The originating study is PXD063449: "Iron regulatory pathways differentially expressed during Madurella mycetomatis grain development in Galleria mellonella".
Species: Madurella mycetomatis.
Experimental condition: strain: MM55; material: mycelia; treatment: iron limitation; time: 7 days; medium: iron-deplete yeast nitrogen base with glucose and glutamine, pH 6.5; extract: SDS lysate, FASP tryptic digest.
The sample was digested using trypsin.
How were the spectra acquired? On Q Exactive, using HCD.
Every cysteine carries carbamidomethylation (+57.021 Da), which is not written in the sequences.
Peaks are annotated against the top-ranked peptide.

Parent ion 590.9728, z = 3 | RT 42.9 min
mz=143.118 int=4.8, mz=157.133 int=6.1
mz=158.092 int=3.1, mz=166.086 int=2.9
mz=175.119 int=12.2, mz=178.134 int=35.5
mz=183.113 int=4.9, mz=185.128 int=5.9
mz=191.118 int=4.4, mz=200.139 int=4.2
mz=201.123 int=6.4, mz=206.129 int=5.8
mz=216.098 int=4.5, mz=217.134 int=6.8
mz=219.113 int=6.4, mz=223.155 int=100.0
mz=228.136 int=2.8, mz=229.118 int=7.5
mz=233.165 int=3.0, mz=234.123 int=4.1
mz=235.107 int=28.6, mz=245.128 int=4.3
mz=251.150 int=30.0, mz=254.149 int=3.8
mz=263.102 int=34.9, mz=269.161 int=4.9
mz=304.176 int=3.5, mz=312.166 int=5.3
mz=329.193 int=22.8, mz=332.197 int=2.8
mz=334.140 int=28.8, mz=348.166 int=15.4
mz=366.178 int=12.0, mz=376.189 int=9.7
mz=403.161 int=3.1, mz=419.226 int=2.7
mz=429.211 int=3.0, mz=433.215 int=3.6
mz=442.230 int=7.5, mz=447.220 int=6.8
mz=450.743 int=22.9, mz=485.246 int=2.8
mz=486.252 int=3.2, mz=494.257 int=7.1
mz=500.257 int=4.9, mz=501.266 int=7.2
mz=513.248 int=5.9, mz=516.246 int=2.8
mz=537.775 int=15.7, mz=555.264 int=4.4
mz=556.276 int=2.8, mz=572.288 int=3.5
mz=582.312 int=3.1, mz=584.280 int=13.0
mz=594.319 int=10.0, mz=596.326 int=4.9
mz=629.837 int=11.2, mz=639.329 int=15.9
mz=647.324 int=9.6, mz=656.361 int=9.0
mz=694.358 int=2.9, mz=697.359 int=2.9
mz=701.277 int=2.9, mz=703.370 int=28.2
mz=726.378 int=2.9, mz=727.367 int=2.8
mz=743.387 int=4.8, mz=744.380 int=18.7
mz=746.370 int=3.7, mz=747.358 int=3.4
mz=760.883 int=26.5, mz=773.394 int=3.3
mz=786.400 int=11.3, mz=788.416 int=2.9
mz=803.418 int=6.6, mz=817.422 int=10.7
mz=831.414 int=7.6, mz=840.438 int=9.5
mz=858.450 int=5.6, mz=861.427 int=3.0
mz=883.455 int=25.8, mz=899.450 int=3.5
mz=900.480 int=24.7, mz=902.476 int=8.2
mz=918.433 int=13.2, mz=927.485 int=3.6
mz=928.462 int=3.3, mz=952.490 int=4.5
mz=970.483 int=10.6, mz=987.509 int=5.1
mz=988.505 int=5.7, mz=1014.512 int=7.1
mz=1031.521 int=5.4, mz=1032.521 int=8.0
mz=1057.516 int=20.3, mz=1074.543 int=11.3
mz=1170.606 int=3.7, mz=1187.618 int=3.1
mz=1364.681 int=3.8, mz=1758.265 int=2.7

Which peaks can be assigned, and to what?
175.119 = y1, 329.193 = y3, 656.361 = y7, 803.418 = y8, 900.480 = y9, 450.743 = y9²⁺, 987.509 = y10, 494.257 = y10²⁺, 1074.543 = y11, 537.775 = y11²⁺, 1187.618 = y12, 594.319 = y12²⁺, 629.837 = y13²⁺, 703.370 = y14²⁺, 760.883 = y15²⁺, 817.422 = y16²⁺, 251.150 = b2, 366.178 = b3, 513.248 = b4, 584.280 = b5, 697.359 = b6, 158.092 = y1-NH3, 312.166 = y3-NH3, 582.312 = y6-NH3, 639.329 = y7-NH3, 786.400 = y8-NH3, 883.455 = y9-NH3, 442.230 = y9-NH3²⁺, 970.483 = y10-NH3, 485.246 = y10-H2O²⁺, 1057.516 = y11-NH3, 1170.606 = y12-NH3, 694.358 = y14-H2O²⁺, 348.166 = b3-H2O, 223.155 = a2, 157.133 = internal-AL-CO, 183.113 = internal-LS-H2O, 185.128 = internal-AL, 191.118 = internal-FA-CO, 201.123 = internal-LS, 217.134 = internal-PF-CO, 219.113 = internal-FA, 229.118 = internal-ID, 235.107 = internal-DF-CO, 245.128 = internal-PF, 263.102 = internal-DF, 332.197 = internal-FAL, 334.140 = internal-DFA, 376.189 = internal-IDF, 419.226 = internal-FALS, 447.220 = internal-IDFA, 988.505 = y10 isotope

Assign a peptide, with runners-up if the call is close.
HIDFALSSPFGGGRPGR (0.99)

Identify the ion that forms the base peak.
Ion a2 is the peak at m/z 223.155: the first 2 residues (HI), charge 1+, minus CO.